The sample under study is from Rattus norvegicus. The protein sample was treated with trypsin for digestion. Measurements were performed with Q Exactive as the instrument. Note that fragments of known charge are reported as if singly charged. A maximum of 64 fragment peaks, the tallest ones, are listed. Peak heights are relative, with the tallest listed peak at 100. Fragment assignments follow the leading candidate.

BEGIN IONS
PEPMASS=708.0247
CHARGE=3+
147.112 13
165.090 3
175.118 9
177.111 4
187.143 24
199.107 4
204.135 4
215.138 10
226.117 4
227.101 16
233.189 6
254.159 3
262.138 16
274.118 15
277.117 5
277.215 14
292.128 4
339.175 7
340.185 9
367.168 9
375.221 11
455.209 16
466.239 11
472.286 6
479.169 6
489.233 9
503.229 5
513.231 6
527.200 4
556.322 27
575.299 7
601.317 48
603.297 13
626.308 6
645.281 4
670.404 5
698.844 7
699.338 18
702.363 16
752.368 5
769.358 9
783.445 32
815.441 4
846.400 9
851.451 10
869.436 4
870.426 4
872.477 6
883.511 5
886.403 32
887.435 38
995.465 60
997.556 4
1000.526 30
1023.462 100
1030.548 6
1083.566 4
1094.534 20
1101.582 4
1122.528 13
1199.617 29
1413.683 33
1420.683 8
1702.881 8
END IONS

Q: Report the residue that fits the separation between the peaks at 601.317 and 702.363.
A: Spacing 101.046 -> threonine (T), residue mass 101.048.

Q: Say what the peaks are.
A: 147.112 = y1 +K, 262.138 = y2 +D, 375.221 = y3 +I, 601.317 = y5 +PE, 702.363 = y6 +T, 887.435 = y8 +GQ, 1000.526 = y9 +L, 851.451 = y15^2, 292.128 = b3 +GSF, 886.403 = b8, 1023.462 = b9 +H, 1122.528 = b10 +V, 1420.683 = b13 +LGQ, 869.436 = y8-H2O, 870.426 = y8-NH3, 274.118 = b3-H2O, 503.229 = b9-H2O^2, 752.368 = b14-H2O^2, 995.465 = a9, 1094.534 = a10, 199.107 = int TP, 227.101 = int EP, 254.159 = int PR, 277.117 = int FE, 340.185 = int PEI, 455.209 = int PEID, 466.239 = int PRPD, 603.297 = int PRPDH

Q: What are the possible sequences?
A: {"GSFEPRPDHVLGQTPEIDK": "99%"}

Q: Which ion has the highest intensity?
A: The peak at m/z 1023.462 comes from b9, that is, the first 9 residues (GSFEPRPDH), charge 1+.

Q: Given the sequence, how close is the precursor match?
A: Error +1.5 ppm vs. calculated m/z 708.0236.